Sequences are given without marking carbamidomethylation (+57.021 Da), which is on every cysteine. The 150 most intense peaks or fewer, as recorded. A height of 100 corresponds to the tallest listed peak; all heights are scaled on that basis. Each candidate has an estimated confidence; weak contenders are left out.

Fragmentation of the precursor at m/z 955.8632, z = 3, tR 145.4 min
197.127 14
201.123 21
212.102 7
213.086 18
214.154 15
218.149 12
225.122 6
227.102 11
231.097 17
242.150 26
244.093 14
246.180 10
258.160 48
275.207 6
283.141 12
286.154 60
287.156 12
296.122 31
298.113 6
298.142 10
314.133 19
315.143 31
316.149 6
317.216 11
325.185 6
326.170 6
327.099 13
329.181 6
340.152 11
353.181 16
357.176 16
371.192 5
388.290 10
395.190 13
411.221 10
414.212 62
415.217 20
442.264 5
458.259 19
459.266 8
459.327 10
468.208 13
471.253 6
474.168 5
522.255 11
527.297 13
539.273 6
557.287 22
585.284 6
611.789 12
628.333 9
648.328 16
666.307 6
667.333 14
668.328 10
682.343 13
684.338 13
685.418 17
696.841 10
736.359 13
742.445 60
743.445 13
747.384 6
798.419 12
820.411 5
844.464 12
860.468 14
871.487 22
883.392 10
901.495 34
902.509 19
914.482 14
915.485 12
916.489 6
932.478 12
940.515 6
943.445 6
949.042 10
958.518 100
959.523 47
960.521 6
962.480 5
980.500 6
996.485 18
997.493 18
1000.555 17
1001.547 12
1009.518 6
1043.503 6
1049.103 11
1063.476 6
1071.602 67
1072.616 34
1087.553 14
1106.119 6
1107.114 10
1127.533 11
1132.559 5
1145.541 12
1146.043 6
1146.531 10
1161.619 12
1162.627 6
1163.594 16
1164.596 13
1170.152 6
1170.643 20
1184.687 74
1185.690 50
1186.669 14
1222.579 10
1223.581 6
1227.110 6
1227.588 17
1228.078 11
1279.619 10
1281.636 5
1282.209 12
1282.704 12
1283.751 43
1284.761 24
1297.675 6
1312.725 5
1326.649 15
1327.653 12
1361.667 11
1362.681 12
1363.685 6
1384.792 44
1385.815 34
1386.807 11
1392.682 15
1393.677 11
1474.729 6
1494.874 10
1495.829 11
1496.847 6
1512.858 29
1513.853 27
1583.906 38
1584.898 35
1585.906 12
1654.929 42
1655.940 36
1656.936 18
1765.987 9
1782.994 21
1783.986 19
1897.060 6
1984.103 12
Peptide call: VWQLQDLSLQAAQTVLLSEGPEALKK (0.99)
Modified residues: none | Elemental formula: C129H213N33O40 | Calculated monoisotopic mass: 2864.5648 Da | Mass error: +1.1 ppm | Bonds covered: 19 of 25 | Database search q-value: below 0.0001 | From protein: HUGT (MEDL_42538, A0A8S3T7P7) | Protein positions: 275-300 | Order not fixed by the main ion series: V1-W2, D6-L9, P21-E22
Peak assignments:
  958.518 y9
  1184.687 y11
  1071.602 y10
  414.212 b3
  742.445 y7
  286.154 b2
  1185.690 y11+i
  258.160 a2
  959.523 y9+i
  1384.792 y13
  1283.751 y12
  1654.929 y16
  1583.906 y15
  1655.940 y16+i
  1584.898 y15+i
  315.143 int. WQ
  1512.858 y14
  1513.853 y14+i
  242.150 int. QL
  1284.761 y12+i
  871.487 y8
  1782.994 y17
  201.123 int. LS
  415.217 b3+i
  1783.986 y17+i
  1656.936 y16+2i
  685.418 y6
  357.176 int. LQD
  214.154 int. QL-CO
  244.093 int. QD
  743.445 y7+i
  527.297 b4
  1585.906 y15+2i
  1161.619 y22-NH3^2
  1282.209 y24-NH3^2
  1282.704 y24-NH3^2+i
  287.156 b2+i
  1495.829 y14-NH3
  227.102 int. PE
  459.327 y4
  411.221 int. PEAL
  388.290 y3
  298.142 int. PEA
  1170.152 y22^2
  471.253 y9-NH3^2
  960.521 y9+2i
  316.149 int. DLS
  1106.119 y21^2
  940.515 y9-H2O
  275.207 y2
  329.181 int. SLQ
  442.264 int. LSLQ

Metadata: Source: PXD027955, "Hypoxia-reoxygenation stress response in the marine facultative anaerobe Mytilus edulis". The biological material was derived from Mytilus edulis. Sample conditions: material: digestive gland mitochondria; extract: phosphoprotein enrichment; treatment: normoxic control. Proteolysis: trypsin. Instrument: Q Exactive.